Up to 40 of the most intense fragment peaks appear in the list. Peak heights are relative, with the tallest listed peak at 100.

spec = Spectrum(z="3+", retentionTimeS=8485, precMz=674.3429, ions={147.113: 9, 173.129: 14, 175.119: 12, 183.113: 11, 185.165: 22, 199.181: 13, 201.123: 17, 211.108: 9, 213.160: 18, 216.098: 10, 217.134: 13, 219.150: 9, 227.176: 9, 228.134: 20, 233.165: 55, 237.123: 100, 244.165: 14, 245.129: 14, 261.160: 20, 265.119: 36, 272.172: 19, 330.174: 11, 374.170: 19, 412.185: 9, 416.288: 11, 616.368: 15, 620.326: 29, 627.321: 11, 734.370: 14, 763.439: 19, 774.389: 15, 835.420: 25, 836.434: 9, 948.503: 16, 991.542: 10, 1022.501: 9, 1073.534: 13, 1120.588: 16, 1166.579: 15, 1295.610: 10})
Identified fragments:
147.11: y1
627.32: y6
774.39: y7
1073.53: y10
261.16: b2
233.17: a2
Candidate: FLSQPFQ(+0.98)VAEVFTGHQGK (0.45) / FLSQ(+0.98)PFQVAEVFTGHQGK (0.35)
Too few site-determining ions to place the modification firmly.
Measured neutral mass: 2020.007 Da

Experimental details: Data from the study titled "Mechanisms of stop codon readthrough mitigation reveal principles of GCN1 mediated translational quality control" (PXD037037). Species listed for the study: Caenorhabditis elegans and Homo sapiens. enzyme=trypsin. Which instrument and fragmentation? Q Exactive HF and HCD.